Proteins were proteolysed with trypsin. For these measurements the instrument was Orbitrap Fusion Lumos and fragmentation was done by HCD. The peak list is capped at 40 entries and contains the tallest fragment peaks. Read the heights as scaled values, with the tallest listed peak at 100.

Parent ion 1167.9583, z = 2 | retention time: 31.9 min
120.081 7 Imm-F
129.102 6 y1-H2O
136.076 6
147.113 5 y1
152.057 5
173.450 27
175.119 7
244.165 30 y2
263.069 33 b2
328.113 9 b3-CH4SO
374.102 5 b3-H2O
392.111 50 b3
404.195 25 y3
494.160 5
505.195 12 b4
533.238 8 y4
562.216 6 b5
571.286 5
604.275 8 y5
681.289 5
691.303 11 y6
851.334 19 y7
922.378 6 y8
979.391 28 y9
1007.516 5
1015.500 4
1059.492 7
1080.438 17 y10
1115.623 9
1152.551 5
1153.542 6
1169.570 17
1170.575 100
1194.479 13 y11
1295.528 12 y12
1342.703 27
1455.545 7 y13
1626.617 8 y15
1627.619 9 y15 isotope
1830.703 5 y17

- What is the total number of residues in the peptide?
  It has 21 residues.

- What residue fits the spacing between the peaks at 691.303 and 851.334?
  Observed difference: 160.031. Matching residue: cysteine (C) with carbamidomethylation. Residue mass: 160.031.

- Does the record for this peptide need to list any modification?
  Yes. To report: oxidation on M1, carbamidomethylation on C9, carbamidomethylation on C15 and carbamidomethylation on C19.

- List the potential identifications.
  * M[Oxidation]DELGFGNC[Carbamidomethyl]TNTGAC[Carbamidomethyl]SAEC[Carbamidomethyl]PK: high, 99%

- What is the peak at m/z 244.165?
  Peak at m/z 244.165, assigned y2: the last 2 residues (PK), charge 1+.

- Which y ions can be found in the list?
  y1, y2, y3, y4, y5, y6, y7, y8, y9, y10, y11, y12, y13, y15 and y17.